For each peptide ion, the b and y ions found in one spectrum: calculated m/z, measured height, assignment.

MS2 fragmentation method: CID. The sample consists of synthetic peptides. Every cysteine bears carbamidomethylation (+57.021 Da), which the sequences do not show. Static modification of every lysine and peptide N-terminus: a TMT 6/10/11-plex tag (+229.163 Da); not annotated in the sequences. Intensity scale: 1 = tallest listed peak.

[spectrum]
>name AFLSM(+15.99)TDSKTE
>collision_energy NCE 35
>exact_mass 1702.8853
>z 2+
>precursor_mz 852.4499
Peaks
448.276;0.286 "b2"
561.360;0.286 "b3"
606.366;0.286 "y3"
648.392;0.143 "b4"
693.398;1.000 "y4"
728.400;0.286 "b9(2+)"
778.923;0.714 "b10(2+)"
808.425;0.428 "y5"
1011.502;0.428 "b7"
1143.540;0.143 "y8"

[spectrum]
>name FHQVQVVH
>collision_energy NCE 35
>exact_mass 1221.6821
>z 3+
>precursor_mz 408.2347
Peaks
156.077;0.400 "y1"
241.640;0.020 "y4(2+)"
255.145;0.100 "y2"
257.652;0.130 "b2(2+)"
291.174;0.020 "y5(2+)"
321.682;0.790 "b3(2+)"
354.214;0.100 "y3"
355.203;0.120 "y6(2+)"
371.216;0.280 "b4(2+)"
377.239;0.090 "b1"
435.245;0.660 "b5(2+)"
482.272;0.200 "y4"
484.779;1.000 "b6(2+)"
514.298;0.620 "b2"
534.314;0.330 "b7(2+)"
581.341;0.260 "y5"
642.356;0.060 "b3"
709.399;0.030 "y6"
741.424;0.060 "b4"

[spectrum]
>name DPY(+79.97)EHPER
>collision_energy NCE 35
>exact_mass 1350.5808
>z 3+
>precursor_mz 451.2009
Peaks
175.119;0.160 "y1"
201.111;0.030 "y3(2+)"
269.640;0.130 "y4(2+)"
304.162;0.030 "y2"
334.162;0.010 "y5(2+)"
345.197;0.940 "b1"
401.214;0.970 "y3"
442.250;0.230 "b2"
455.676;0.020 "y6(2+)"
476.194;0.460 "b5(2+)"
504.203;1.000 "y7(2+)"
524.721;0.030 "b6(2+)"
538.273;0.120 "y4"
589.242;0.130 "b7(2+)"
667.316;0.060 "y5"
685.280;0.090 "b3"
814.322;0.170 "b4"
951.381;0.020 "b5"

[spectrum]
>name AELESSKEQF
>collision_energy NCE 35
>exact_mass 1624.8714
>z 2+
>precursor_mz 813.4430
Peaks
301.207;0.080 "b1"
430.250;0.310 "b2"
542.280;0.010 "y7(2+)"
543.334;0.150 "b3"
602.353;0.210 "b7(2+)"
666.874;0.580 "b8(2+)"
672.377;0.370 "b4"
730.904;1.000 "b9(2+)"
759.409;0.100 "b5"
780.445;0.110 "y4"
846.441;0.030 "b6"
867.477;0.130 "y5"
954.509;0.420 "y6"
1083.552;0.210 "y7"
1196.636;0.240 "y8"
1203.698;0.010 "b7"
1325.679;0.110 "y9"
1332.741;0.020 "b8"